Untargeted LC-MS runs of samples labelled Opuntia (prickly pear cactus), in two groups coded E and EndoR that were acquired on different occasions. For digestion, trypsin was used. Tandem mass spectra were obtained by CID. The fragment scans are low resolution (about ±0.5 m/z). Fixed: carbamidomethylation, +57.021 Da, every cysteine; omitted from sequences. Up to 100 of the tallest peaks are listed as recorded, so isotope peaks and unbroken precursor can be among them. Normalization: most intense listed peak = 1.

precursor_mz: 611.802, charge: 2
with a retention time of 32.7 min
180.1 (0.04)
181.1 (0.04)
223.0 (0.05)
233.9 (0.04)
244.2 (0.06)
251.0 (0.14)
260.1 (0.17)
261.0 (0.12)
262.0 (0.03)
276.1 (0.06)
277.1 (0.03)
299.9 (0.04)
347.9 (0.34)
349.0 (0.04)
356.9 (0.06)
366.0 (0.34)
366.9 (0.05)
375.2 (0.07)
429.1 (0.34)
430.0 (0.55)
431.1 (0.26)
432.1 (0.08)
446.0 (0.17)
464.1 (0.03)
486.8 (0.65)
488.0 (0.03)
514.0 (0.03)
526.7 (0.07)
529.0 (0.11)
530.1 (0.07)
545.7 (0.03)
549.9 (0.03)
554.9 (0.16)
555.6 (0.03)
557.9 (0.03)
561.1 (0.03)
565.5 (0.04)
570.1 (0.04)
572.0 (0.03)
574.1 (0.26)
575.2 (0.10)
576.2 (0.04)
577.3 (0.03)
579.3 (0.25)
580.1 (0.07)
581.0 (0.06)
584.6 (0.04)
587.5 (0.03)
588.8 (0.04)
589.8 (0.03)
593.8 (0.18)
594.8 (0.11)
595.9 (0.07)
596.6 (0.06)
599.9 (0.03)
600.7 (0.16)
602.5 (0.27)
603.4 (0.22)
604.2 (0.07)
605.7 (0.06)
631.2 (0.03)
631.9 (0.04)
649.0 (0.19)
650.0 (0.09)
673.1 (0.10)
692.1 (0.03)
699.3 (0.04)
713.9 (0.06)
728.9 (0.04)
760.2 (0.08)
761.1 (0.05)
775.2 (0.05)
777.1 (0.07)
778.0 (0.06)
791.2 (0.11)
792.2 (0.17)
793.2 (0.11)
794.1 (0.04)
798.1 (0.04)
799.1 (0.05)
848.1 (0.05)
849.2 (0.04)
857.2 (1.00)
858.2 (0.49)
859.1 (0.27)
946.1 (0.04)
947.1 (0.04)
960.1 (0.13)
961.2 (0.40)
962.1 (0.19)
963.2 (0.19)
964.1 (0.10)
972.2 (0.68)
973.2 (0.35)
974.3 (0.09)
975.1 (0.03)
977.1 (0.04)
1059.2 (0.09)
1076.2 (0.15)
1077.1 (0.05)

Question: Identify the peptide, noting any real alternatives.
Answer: YSDPSVQADIK - very strong, 99%

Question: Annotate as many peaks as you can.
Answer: 223.0 a2, 251.0 b2, 260.1 y2, 347.9 b3-H2O, 366.0 b3, 366.9 b3 iso1, 375.2 y3, 429.1 y8^2+, 446.0 y4, 486.8 y9^2+, 549.9 b5, 574.1 y5, 575.2 y5 iso1, 602.5 precursor-H2O^2+, 649.0 b6, 650.0 b6 iso1, 673.1 y6, 777.1 b7, 848.1 b8, 857.2 y8, 858.2 y8 iso1, 946.1 b9-NH3, 972.2 y9, 973.2 y9 iso1, 1059.2 y10 or b10-NH3, 1076.2 b10, 1077.1 b10 iso1

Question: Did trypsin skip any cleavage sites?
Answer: Missed cleavages: none.

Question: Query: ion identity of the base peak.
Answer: The peak at m/z 857.2 belongs to y8, i.e. the last 8 residues (PSVQADIK), charge 1+.

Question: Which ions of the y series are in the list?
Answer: y2, y3, y4, y5, y6, y8 and y9.

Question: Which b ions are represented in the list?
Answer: b2, b3, b5, b6, b7, b8 and b10.